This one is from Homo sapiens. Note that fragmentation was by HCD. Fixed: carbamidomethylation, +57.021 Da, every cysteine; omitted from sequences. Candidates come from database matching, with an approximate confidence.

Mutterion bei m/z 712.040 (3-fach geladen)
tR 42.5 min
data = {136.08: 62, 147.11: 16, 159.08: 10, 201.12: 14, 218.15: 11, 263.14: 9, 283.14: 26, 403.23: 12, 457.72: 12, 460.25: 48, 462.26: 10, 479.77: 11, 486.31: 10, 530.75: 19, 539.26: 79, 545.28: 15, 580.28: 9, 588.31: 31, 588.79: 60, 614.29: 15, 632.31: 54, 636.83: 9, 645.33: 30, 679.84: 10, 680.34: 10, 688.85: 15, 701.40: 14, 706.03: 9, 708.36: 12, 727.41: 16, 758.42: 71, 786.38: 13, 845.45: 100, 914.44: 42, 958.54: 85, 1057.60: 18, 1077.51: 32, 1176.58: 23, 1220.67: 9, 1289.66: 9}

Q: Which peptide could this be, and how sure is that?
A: RESATSPGQYVLSGLQGGQAK - confident

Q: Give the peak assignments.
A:
845.45  y9
958.54  y10
539.26  b10++
758.42  y8
136.08  immonium Y
588.79  b11++
632.31  b6
460.25  y5
914.44  b9
1077.51  b10
588.31  y6
645.33  b12++
283.14  internal PGQ
1176.58  b11
530.75  b10-NH3++
1057.60  y11
147.11  y1
545.28  b5
688.85  b13++
614.29  b6-H2O
701.40  y7
201.12  y2-NH3
786.38  b8
403.23  y4
708.36  b14-H2O++
457.72  b9++
479.77  y10++
218.15  y2
159.08  internal SA
680.34  b13-H2O++ M+1
679.84  b13-H2O++
580.28  b11-NH3++
1289.66  b12
636.83  b12-NH3++
1220.67  y12
263.14  internal YV
706.03  prec-H2O+++

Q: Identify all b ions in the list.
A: b5, b6, b8, b9, b10, b11, b12 and b13.

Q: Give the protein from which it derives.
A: SHC-transforming protein 4 (SHC4, Q6S5L8), residues 549 to 569.